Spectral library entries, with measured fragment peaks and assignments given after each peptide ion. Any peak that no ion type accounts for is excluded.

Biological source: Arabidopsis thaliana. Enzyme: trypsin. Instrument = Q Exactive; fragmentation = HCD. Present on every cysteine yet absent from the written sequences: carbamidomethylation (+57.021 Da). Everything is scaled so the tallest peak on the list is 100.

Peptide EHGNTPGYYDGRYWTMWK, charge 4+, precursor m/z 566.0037
```text
159.092,100% (imm W)
249.098,39% (b2-18)
267.109,43% (b2)
333.191,47% (y2)
420.163,20% (b4-18)
438.173,26% (b4)
521.210,42% (b5-18)
539.219,57% (b5)
564.274,45% (y8(2+))
621.787,21% (y9(2+))
675.284,17% (b7-18)
703.319,34% (y10(2+))
703.821,46% (y10(2+) isotope)
861.886,21% (y13(2+))
```
Confidence: 99%

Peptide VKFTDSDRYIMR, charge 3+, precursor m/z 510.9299
```text
120.081,22% (imm F)
136.076,46% (imm Y)
158.092,3% (y1-17)
175.119,22% (y1)
221.128,4% (int FT-28)
228.170,3% (b2)
249.124,3% (int FT)
289.132,3% (y2-17)
306.159,3% (y2)
369.707,17% (y5(2+))
470.736,27% (y7(2+))
477.905,2% (y11(3+))
528.252,3% (y8(2+))
570.263,3% (y9-17(2+))
578.774,25% (y9(2+))
582.306,3% (y4)
643.305,8% (y10-18(2+))
643.796,6% (y10-17(2+))
652.307,100% (y10(2+))
707.847,3% (y11-17(2+))
716.353,14% (y11(2+))
721.374,3% (y5-17)
923.438,4% (y7-17)
1038.463,5% (y8-17)
1139.502,5% (y9-17)
```
Confidence: 99%

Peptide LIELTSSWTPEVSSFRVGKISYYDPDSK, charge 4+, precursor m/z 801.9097
```text
227.102,10% (int PE)
227.175,44% (b2)
234.144,33% (y2)
243.134,13% (int IE)
274.119,8% (int SW)
288.133,5% (int WT)
326.171,18% (int PEV)
344.181,7% (int ELT)
356.218,31% (b3)
428.214,8% (y4-18)
446.224,97% (y4)
457.267,5% (int IELT)
469.300,5% (b4)
500.234,5% (int PEVSS)
561.247,5% (y5)
724.311,6% (y6)
725.364,15% (y19(3+))
759.042,6% (y20(3+))
881.443,7% (y15(2+))
924.952,16% (y16(2+))
974.501,15% (y17(2+))
1039.015,9% (y18(2+))
1078.538,5% (y19-18(2+))
1079.031,9% (y19-17(2+))
1087.543,100% (y19(2+))
1138.065,24% (y20(2+))
1231.102,9% (y21(2+))
1274.625,9% (y22(2+))
1318.145,7% (y23(2+))
1830.891,11% (y16-18)
```
Confidence: 99%

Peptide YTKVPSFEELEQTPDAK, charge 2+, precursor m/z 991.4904
```text
147.113,2% (y1)
218.149,8% (y2)
230.149,10% (int TK)
237.123,5% (a2)
265.117,4% (b2)
375.203,5% (b3-18)
393.212,21% (b3)
430.228,15% (y4)
461.202,3% (int PSFE)
464.285,6% (a4)
474.270,26% (b4-18)
492.280,70% (b4)
531.276,6% (y5)
590.243,5% (int PSFEE)
641.319,3% (y6-18)
659.332,6% (y6)
703.326,6% (int PSFEEL)
745.851,4% (y13(2+))
788.377,5% (y7)
859.434,3% (y15(2+))
901.455,4% (y8)
1159.544,5% (y10)
1306.604,4% (y11)
1393.629,5% (y12)
1472.681,7% (y13-18)
1473.666,6% (y13-17)
1490.696,100% (y13)
1589.752,6% (y14)
```
Confidence: 99%